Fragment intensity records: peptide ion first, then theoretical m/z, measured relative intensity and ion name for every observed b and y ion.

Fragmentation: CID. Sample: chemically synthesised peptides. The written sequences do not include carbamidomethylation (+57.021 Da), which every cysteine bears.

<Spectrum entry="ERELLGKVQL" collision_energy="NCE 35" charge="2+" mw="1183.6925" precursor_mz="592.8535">
<masses>260.160 286.151 359.229 413.743 415.194 463.277 487.324 527.306 528.278 544.345 641.362 657.429 698.383 770.513 826.478 899.556 925.547</masses>
<heights>16.7 4.2 12.5 8.3 6.2 22.9 6.2 47.9 100.0 22.9 52.1 8.3 22.9 4.2 68.8 4.2 68.8</heights>
<assignment>"y2" "b2" "y3" "b7++" "b3" "b8++" "y4" "b9++" "b4" "y5" "b5" "y6" "b6" "y7" "b7" "y8" "b8"</assignment>
</Spectrum>

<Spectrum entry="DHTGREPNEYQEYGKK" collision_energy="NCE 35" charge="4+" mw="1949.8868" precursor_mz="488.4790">
<masses>147.113 248.150 253.093 275.208 332.229 348.657 354.141 376.701 443.194 454.204 458.232 462.217 495.293 518.726 533.258 567.263 579.775 600.257 602.268 624.335 628.301 664.287 728.808 752.394 810.340 838.850</masses>
<heights>2.4 19.5 31.7 4.9 29.3 7.3 4.9 2.4 2.4 7.3 17.1 14.6 41.5 65.9 29.3 100.0 4.9 56.1 7.3 53.7 9.8 31.7 34.2 12.2 2.4 2.4</heights>
<assignment>"y1" "y4++" "b2" "y2" "y3" "b6++" "b3" "y6++" "b11+++" "b8++" "y7++" "y11+++" "y4" "b9++" "y13+++" "b5" "y9++" "b10++" "b15+++" "y5" "y10++" "b11++" "b12++" "y6" "b13++" "b14++"</assignment>
</Spectrum>

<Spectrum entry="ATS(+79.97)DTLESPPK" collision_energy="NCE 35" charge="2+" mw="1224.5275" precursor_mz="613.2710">
<masses>244.166 279.150 335.692 340.090 341.218 386.216 428.250 455.117 556.165 557.293 577.753 669.249 670.377 771.425 798.292 885.324 886.452 982.377 1053.450 1079.429</masses>
<heights>18.0 1.0 3.0 5.0 81.0 3.0 100.0 14.0 15.0 49.0 19.0 7.0 21.0 27.0 33.0 28.0 22.0 7.0 30.0 5.0</heights>
<assignment>"y2" "y5++" "y6++" "b3" "y3" "y7++" "y4" "b4" "b5" "y5" "y10++" "b6" "y6" "y7" "b7" "b8" "y8" "b9" "y9" "b10"</assignment>
</Spectrum>

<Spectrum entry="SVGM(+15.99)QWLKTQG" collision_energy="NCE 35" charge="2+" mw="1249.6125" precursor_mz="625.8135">
<masses>187.108 204.098 244.129 305.146 433.241 473.744 504.253 519.223 524.268 532.763 546.325 582.298 588.298 705.302 732.404 818.387 860.462 946.482 1047.529 1064.519</masses>
<heights>4.2 4.2 4.2 16.7 62.5 25.0 8.3 12.5 29.2 83.3 29.2 62.5 100.0 16.7 16.7 50.0 12.5 45.8 37.5 16.7</heights>
<assignment>"b2" "y2" "b3" "y3" "y4" "b8++" "y8++" "b5" "b9++" "y9++" "y5" "y10++" "b10++" "b6" "y6" "b7" "y7" "b8" "b9" "y9"</assignment>
</Spectrum>

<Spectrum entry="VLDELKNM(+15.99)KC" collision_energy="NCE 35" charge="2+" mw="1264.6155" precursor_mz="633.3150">
<masses>179.048 213.160 307.143 328.187 405.204 454.179 457.229 469.725 527.239 544.294 568.222 570.313 583.781 696.317 698.408 809.401 812.451 938.443 959.487 1053.470 1087.582</masses>
<heights>5.7 17.1 25.7 31.4 5.7 25.7 37.1 40.0 100.0 22.9 62.8 34.3 40.0 60.0 14.3 37.1 17.1 14.3 20.0 51.4 37.1</heights>
<assignment>"y1" "b2" "y2" "b3" "y6++" "y3" "b4" "y7++" "y8++" "b9++" "y4" "b5" "y9++" "y5" "b6" "y6" "b7" "y7" "b8" "y8" "b9"</assignment>
</Spectrum>

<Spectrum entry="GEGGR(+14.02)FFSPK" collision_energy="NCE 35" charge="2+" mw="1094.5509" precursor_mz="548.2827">
<masses>187.071 244.093 301.114 313.171 331.198 383.188 398.229 426.704 455.251 471.231 475.230 478.266 519.772 618.299 625.334 765.368 795.451 852.473 909.494 949.453</masses>
<heights>2.0 40.0 2.0 2.0 15.0 2.0 1.0 6.0 100.0 4.0 9.0 2.0 17.0 6.0 5.0 33.0 2.0 99.0 9.0 4.0</heights>
<assignment>"b2" "b3" "b4" "y5++" "y3" "b7++" "y6++" "b8++" "y8++" "b5" "b9++" "y4" "y9++" "b6" "y5" "b7" "y6" "y7" "y8" "b9"</assignment>
</Spectrum>

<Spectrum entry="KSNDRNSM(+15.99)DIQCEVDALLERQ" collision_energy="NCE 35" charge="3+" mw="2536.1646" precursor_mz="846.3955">
<masses>303.178 432.220 445.204 472.264 475.211 532.725 545.304 589.267 601.305 616.801 653.296 658.388 680.830 715.348 729.425 733.312 737.372 794.885 797.833 802.380 868.403 904.881 911.919 940.399 943.521 949.416 996.941 1046.991 1053.483 1064.443 1072.563 1104.505 1118.004 1161.526 1177.527 1196.055 1205.042 1232.594 1305.585 1360.653 1473.737</masses>
<heights>12.2 14.3 12.2 2.0 4.1 49.0 36.7 18.4 6.1 4.1 36.7 32.6 6.1 14.3 100.0 40.8 6.1 2.0 75.5 10.2 4.1 67.3 4.1 22.4 44.9 4.1 18.4 42.8 22.4 14.3 53.1 8.2 22.4 14.3 18.4 16.3 51.0 36.7 8.2 12.2 18.4</heights>
<assignment>"y2" "y3" "b4" "y8++" "b8++" "b9++" "y4" "b10++" "b5" "y10++" "b11++" "y5" "y11++" "b6" "y6" "b12++" "y12++" "y13++" "b13++" "b7" "y14++" "b15++" "y15++" "b16++" "y8" "b8" "b17++" "y17++" "b18++" "b9" "y9" "y18++" "b19++" "y19++" "b10" "b20++" "y20++" "y10" "b11" "y11" "y12"</assignment>
</Spectrum>

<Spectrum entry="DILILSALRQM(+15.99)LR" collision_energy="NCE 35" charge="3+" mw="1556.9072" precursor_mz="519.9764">
<masses>229.118 342.202 360.203 416.745 435.238 452.263 455.286 495.779 498.316 552.321 563.297 568.370 608.863 635.863 655.403 665.405 726.440 839.524</masses>
<heights>10.0 8.0 3.0 4.0 2.0 5.0 8.0 12.0 6.0 18.0 2.0 3.0 30.0 1.0 2.0 100.0 2.0 1.0</heights>
<assignment>"b2" "b3" "y5++" "y6++" "y3" "y7++" "b4" "y8++" "b9++" "y9++" "y4" "b5" "y10++" "b11++" "b6" "y11++" "b7" "b8"</assignment>
</Spectrum>

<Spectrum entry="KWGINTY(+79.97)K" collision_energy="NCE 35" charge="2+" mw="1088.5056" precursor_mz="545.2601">
<masses>243.147 300.169 315.182 372.203 390.142 481.213 485.287 491.190 599.330 605.233 700.378 718.317 775.339 943.407 961.418</masses>
<heights>1.0 2.0 10.0 2.0 10.0 8.0 6.0 7.0 2.0 15.0 3.0 7.0 67.0 13.0 100.0</heights>
<assignment>"b4++" "b5++" "b2" "b3" "y2" "y7++" "b4" "y3" "b5" "y4" "b6" "y5" "y6" "b7" "y7"</assignment>
</Spectrum>

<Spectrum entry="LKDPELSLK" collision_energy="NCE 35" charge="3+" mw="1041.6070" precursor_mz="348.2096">
<masses>147.113 174.118 179.110 230.660 242.186 260.197 292.158 343.708 357.213 392.216 401.221 448.758 454.266 460.313 465.269 583.309 589.356 686.408</masses>
<heights>32.3 4.6 3.1 29.2 9.2 9.2 89.2 10.8 13.8 7.7 18.5 4.6 3.1 100.0 89.2 35.4 3.1 1.5</heights>
<assignment>"y1" "y3++" "b3++" "y4++" "b2" "y2" "b5++" "y6++" "b3" "b7++" "y7++" "b8++" "b4" "y4" "y8++" "b5" "y5" "y6"</assignment>
</Spectrum>

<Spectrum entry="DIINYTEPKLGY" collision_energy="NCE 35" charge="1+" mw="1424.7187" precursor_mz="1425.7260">
<masses>456.245 480.282 577.334 619.309 706.377 720.356 807.425 849.399 970.488 1074.547 1084.531 1187.631 1197.615 1244.652 1310.699</masses>
<heights>2.0 4.0 100.0 9.0 5.0 2.0 8.0 13.0 8.0 3.0 13.0 70.0 7.0 15.0 17.0</heights>
<assignment>"b4" "y4" "y5" "b5" "y6" "b6" "y7" "b7" "y8" "b9" "y9" "b10" "y10" "b11" "y11"</assignment>
</Spectrum>

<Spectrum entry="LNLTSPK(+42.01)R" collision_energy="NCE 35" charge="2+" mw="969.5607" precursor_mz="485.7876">
<masses>175.119 228.134 341.218 372.224 429.246 442.277 529.309 626.351 630.357 743.441 796.456 857.484</masses>
<heights>3.0 66.0 36.0 6.0 6.0 67.0 81.0 1.0 100.0 73.0 4.0 5.0</heights>
<assignment>"y1" "b2" "b3" "y6++" "y7++" "y3" "y4" "b6" "y5" "y6" "b7" "y7"</assignment>
</Spectrum>

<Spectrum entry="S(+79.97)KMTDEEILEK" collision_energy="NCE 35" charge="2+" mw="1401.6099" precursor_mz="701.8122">
<masses>276.155 296.101 316.187 389.239 427.141 438.221 502.324 528.189 554.266 564.238 618.313 628.759 631.366 643.216 760.409 772.258 875.436 901.301 976.483 1014.385 1107.524 1127.469 1256.512</masses>
<heights>6.0 4.0 1.0 14.0 4.0 2.0 14.0 5.0 4.0 2.0 27.0 2.0 10.0 11.0 45.0 1.0 15.0 4.0 84.0 6.0 100.0 4.0 8.0</heights>
<assignment>"y2" "b2" "y5++" "y3" "b3" "y7++" "y4" "b4" "y9++" "b9++" "y10++" "b10++" "y5" "b5" "y6" "b6" "y7" "b7" "y8" "b8" "y9" "b9" "b10"</assignment>
</Spectrum>

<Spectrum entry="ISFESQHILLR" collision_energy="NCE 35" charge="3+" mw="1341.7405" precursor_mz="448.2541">
<masses>175.119 201.123 288.203 326.219 390.248 401.287 415.196 433.764 471.738 477.234 498.285 514.371 528.280 564.266 571.819 615.336 651.430</masses>
<heights>4.0 16.0 3.0 3.0 2.0 5.0 2.0 23.0 2.0 1.0 14.0 4.0 1.0 1.0 100.0 76.0 2.0</heights>
<assignment>"y1" "b2" "y2" "y5++" "y6++" "y3" "b7++" "y7++" "b8++" "b4" "y8++" "y4" "b9++" "b5" "y9++" "y10++" "y5"</assignment>
</Spectrum>